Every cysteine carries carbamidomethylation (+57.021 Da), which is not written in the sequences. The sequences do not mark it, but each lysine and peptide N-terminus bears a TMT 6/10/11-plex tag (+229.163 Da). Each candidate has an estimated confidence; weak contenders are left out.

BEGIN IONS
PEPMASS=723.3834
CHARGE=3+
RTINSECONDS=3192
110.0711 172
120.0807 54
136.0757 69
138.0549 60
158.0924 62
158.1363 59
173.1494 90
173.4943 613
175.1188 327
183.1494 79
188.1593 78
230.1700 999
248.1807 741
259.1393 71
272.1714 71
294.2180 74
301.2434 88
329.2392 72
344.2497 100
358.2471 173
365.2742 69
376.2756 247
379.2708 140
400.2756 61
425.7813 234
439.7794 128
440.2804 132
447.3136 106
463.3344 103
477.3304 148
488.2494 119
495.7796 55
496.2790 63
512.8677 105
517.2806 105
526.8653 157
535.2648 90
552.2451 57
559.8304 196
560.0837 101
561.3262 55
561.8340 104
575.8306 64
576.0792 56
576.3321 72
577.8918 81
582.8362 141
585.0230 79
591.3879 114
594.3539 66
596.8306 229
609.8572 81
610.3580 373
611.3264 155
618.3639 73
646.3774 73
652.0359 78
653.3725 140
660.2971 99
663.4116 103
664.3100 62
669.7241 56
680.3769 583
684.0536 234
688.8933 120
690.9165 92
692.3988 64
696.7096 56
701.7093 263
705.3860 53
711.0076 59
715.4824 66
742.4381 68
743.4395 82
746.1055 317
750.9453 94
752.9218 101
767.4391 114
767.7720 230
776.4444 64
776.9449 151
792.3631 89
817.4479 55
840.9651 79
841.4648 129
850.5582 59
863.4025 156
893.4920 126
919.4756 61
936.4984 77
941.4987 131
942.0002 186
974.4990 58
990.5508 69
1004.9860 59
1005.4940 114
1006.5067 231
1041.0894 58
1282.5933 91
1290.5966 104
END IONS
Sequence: KQYPGCLAQETCVR (near certain)
Modifications: only the fixed ones | Elemental formula: C87[13C]8H156N24[15N]2O27S2 | Error: -0.0 ppm | Share of listed intensity explained: 28% | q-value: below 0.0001 | Measured neutral mass: 2167.128 Da
Labelled peaks: 136.08 is imm Y, 158.09 is y1-NH3, 175.12 is y1, 230.17 is tag ion, 294.22 is b1++, 358.25 is b2++, 439.78 is b3++, 440.28 is b3++ iso1, 535.26 is y4, 596.83 is b6++, 653.37 is b7++, 664.31 is y5, 680.38 is b8-NH3++, 688.89 is b8++, 715.48 is b2, 752.92 is b9++, 792.36 is y6, 817.45 is b10++, 850.56 is a3, 863.40 is y7, 1290.60 is y11

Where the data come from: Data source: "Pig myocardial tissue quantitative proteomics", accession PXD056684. Organism(s): Sus scrofa domesticus. Recorded for this sample: strain: Large White; material: myocardial tissue. The digesting enzyme was trypsin. Measured on Orbitrap Fusion (HCD).